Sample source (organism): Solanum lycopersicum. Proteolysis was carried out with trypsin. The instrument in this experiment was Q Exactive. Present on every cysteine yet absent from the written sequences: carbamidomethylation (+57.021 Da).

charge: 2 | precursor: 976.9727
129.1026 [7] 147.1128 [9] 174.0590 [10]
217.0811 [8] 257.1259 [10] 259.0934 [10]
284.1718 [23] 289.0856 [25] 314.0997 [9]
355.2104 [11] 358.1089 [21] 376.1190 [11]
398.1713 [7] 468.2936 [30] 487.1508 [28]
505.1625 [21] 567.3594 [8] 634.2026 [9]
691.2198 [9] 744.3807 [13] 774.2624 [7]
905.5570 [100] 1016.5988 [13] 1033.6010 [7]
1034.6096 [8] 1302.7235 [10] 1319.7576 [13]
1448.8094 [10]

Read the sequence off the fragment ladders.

The precursor has m/z 976.9727 and charge 2+, which gives a neutral mass of 1951.931 Da.

y ions, from the C-terminus, starting at water plus a proton (19.018):
y1 147.1128: +128.0950 = K
y2 284.1718: +137.0590 = H
y3 355.2104: +71.0386 = A
y4 468.2936: +113.0832 = L/I
y5 567.3594: +99.0658 = V
y(n) 905.5570: +338.1976 = a gap, left open
y(n) 1033.6010: +128.0440 = Q
Whole peptide (MH+) minus the last y ion: 919.34 = a gap, left open

b fragments, read from the N-terminus, starting with one proton (1.007):
b1 174.0590: +173.0517 = M with the terminal +42.01
b2 289.0856: +115.0266 = D
b3 376.1190: +87.0334 = S
b4 505.1625: +129.0435 = E
b5 634.2026: +129.0401 = E
b6 691.2198: +57.0172 = G

From b 691.2198, y 1033.6010 and the neutral mass: 229.12 = a gap (could be K + T, or Q + T, in either order)

Result: [+42.0106]-MDSEEG<gap 229.12>Q<gap 338.1976>VLAHK, incomplete where a mass is shown. Read L as L or I.

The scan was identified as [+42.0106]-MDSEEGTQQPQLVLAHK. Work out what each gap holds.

229.12 Da is TQ, whose residues add up to 229.106.
338.1976 Da is PQL, whose residues add up to 338.195.
Its calculated mass is 1951.931 Da, and the precursor gives 1951.931.

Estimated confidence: very strong, 99%
Annotation: y_1-H2O (129.10), y_1 (147.11), b_1 (174.06), internal SE (217.08), internal QQ (257.13), internal EE (259.09), y_2 (284.17), b_2 (289.09), y_3 (355.21), b_3-H2O (358.11), b_3 (376.12), y_4 (468.29), b_4-H2O (487.15), b_4 (505.16), y_5 (567.36), b_5 (634.20), b_6 (691.22), b_7-H2O (774.26), y_8 (905.56), y_9-NH3 (1016.60), y_9 (1033.60), y_9 isotope (1034.61), y_12-NH3 (1302.72), y_12 (1319.76), y_13 (1448.81)